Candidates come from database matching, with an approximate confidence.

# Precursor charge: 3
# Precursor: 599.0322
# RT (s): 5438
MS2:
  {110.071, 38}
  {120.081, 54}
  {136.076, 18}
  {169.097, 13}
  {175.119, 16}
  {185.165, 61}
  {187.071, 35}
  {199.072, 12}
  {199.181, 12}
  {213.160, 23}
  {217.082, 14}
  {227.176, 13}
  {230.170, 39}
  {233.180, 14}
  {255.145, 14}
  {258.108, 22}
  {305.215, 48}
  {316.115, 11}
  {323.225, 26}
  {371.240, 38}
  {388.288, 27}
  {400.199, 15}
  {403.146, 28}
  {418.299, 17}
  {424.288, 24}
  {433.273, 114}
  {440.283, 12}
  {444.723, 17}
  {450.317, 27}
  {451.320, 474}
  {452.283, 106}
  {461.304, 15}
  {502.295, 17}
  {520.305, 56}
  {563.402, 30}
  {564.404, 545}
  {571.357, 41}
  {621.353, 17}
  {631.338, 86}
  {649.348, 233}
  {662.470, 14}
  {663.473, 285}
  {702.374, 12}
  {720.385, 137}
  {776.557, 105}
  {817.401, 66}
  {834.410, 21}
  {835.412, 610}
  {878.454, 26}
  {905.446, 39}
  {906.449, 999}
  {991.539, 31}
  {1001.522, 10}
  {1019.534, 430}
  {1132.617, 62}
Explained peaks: y1 +K(+304.21) 451.320, y2 +L 564.404, y3 +V 663.473, y4 +L 776.557, b1 +(+304.21)-Q 433.273, b2 +S 520.305, b3 +E 649.348, b4 +A 720.385, b5 +D 835.412, b6 +A 906.449, b7 +L 1019.534, b8 +L 1132.617, b2-H2O 502.295, b3-H2O 631.338, b4-H2O 702.374, b5-H2O 817.401, b7-H2O 1001.522, a3 621.353, a6 878.454, a7 991.539, int. LV-CO 185.165, int. AD 187.071, int. SE-H2O 199.072, int. LL-CO 199.181, int. LV 213.160, int. SE 217.082, int. LL 227.176, int. ADA 258.108, int. EAD 316.115, int. SEAD 403.146, tag ion 305.215
First choice: (+304.21)-QSEADALLVLK(+304.21)
Estimated probability: 99%
Chemical formula: C68[13C]14H141N15[15N]4O24
Calculated monoisotopic mass: 1794.0748 Da
Precursor mass error: -0.0 ppm
Cleavages seen: 10 of 10
From protein: Spectrin repeat containing nuclear envelope protein 1 (Syne1, A0ABK0LEP2)
Location: 1958-1968

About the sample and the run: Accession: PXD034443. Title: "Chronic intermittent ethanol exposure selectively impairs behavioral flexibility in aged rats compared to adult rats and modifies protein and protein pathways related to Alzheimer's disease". The sample under study is from Rattus norvegicus. The sample: material: hippocampus; time: young adult (8 weeks old at start); tmt mix: ethanol gavage and water gavage rats; fraction: 2. Digestion enzyme: trypsin. Instrument = Q Exactive HF.